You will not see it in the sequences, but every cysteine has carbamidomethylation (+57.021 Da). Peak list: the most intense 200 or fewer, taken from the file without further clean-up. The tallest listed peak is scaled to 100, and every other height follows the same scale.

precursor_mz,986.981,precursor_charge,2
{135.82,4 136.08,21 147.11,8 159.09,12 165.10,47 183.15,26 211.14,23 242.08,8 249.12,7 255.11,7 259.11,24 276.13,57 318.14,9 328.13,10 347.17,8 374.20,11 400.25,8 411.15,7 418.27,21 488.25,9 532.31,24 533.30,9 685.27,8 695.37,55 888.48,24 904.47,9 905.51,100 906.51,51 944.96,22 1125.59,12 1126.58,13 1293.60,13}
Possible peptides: {"FQAGNGSWGYPIYNGTLK": "90%"}
Modified residues: none
Formula: C92H129N23O26
Calculated mass: 1971.9479 Da
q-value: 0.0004
Protein match: Plakophilin-1 (PKP1, Q13835)
Residues: 92-109
Fragment assignments: 136.08 (imm. Y) | 147.11 (y1) | 159.09 (imm. W) | 183.15 (int PI-CO) | 211.14 (int PI) | 259.11 (b2-NH3) | 276.13 (b2) | 318.14 (int GYP) | 347.17 (b3) | 400.25 (y4-H2O) | 418.27 (y4) | 488.25 (int PIYN) | 532.31 (y5) | 695.37 (y6) | 888.48 (y8-NH3) | 905.51 (y8) | 906.51 (y8 M+1) | 1125.59 (y10)

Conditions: The analysed material came from Homo sapiens. Sample conditions: material: skin, inner arm (sun-protected). The protease here was trypsin. Instrument of acquisition: LTQ Orbitrap Velos.